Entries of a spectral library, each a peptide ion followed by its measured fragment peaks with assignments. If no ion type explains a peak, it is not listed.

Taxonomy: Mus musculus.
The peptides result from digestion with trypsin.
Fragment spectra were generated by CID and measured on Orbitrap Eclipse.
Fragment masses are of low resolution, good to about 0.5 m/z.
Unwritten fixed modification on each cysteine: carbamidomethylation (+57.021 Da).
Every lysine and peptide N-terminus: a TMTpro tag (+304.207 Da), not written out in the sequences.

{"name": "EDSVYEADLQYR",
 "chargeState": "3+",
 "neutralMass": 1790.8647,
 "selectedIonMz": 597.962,
 "ms2": {"338.2": [364, "y2"], "514.2": [648, "b6 2+"], "520.3": [205, "y8-H2O 2+"], "529.2": [226, "y8 2+"], "549.7": [533, "b7 2+"], "579.3": [292, "y4"], "607.6": [226, "b8 2+"], "636.4": [215, "b3"], "664.3": [400, "b9 2+"], "694.3": [260, "y5"], "695.5": [126, "y5 iso1"], "735.4": [999, "b4"], "765.5": [348, "y6"], "809.6": [185, "b11 2+"], "894.4": [146, "y7"]}}
Confidence: 0.99

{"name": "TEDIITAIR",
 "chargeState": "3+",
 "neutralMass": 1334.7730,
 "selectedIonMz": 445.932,
 "ms2": {"230.6": [82, "y4 2+"], "287.1": [372, "y5 2+"], "334.7": [88, "y6-H2O 2+"], "343.9": [97, "y6 2+"], "359.3": [362, "y3"], "382.4": [999, "b4 2+"], "401.7": [515, "y7 2+"], "438.6": [706, "b5 2+"], "489.3": [655, "b6 2+"], "515.7": [158, "b7-H2O 2+"], "573.3": [585, "y5"], "574.2": [255, "y5 iso1"], "650.1": [594, "b3"], "763.2": [799, "b4"], "764.1": [458, "b4 iso1"]}}
Confidence: 0.99

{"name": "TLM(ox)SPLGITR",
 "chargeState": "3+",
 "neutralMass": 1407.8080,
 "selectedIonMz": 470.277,
 "ms2": {"276.2": [96, "y2"], "328.7": [406, "y6 2+"], "333.7": [417, "b3 2+"], "372.4": [227, "y7 2+"], "406.2": [135, "b1"], "416.8": [305, "b5-H2O 2+"], "425.7": [97, "b5 2+"], "446.1": [331, "y4"], "464.4": [999, "p-H2O 3+"], "510.8": [65, "b7 2+"], "519.4": [208, "b2"], "567.4": [126, "b8 2+"], "656.5": [264, "y6"], "666.3": [65, "b3"], "743.3": [198, "y7"], "744.4": [96, "y7 iso1"], "753.5": [151, "b4"]}}
Confidence: 0.99